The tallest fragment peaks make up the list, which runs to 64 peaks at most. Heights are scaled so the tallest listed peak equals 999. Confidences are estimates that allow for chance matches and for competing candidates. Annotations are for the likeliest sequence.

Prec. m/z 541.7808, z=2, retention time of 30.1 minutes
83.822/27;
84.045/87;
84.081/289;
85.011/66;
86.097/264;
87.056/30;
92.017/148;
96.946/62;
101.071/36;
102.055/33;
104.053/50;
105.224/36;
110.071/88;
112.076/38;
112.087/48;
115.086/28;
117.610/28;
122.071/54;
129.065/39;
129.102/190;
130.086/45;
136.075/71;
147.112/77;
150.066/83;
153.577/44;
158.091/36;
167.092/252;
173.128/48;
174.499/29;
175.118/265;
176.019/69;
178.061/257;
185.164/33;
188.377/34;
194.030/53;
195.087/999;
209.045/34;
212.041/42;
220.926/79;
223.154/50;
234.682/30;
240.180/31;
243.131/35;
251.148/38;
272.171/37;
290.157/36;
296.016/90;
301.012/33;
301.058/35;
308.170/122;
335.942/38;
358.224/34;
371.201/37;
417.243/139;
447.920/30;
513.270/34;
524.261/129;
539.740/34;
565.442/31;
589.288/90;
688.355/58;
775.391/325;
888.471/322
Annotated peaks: 84.045: Imm-E-H2O, 86.097: Imm-L/I, 102.055: Imm-E, 110.071: Imm-H, 112.087: Imm-R-NH3, 158.091: y1-NH3+, 167.092: a2+, 175.118: y1+, 195.087: b2+, 223.154: internal HL-CO, 243.131: internal LE, 251.148: internal HL, 290.157: b3-H2O+, 308.170: b3+, 417.243: y3+, 513.270: y9++, 589.288: y5+, 688.355: y6+, 775.391: y7+, 888.471: y8+
Ranked matches:
* GHLSVGDLER (confidence 99%)
Monoisotopic mass: 1081.5516 Da
Cleavages seen: 7 of 9
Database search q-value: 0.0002
Organism: Nitrospira moscoviensis
Residues whose order the peaks leave open: G6-D7, L8-E9

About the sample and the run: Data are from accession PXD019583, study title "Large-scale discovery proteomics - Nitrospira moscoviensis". Biological source: Nitrospira moscoviensis. Sample conditions: run type: fraction series; strain: M-1; genome: NZ_CP011801.1; material: cells; medium: NOB mineral salts medium with nitrite; setting: membrane bioreactor, steady state; extract: soluble protein fraction, high pH reversed-phase fractionated; fraction: high pH fraction 2. Enzymatic digestion was performed using trypsin. Instrument used: Q Exactive.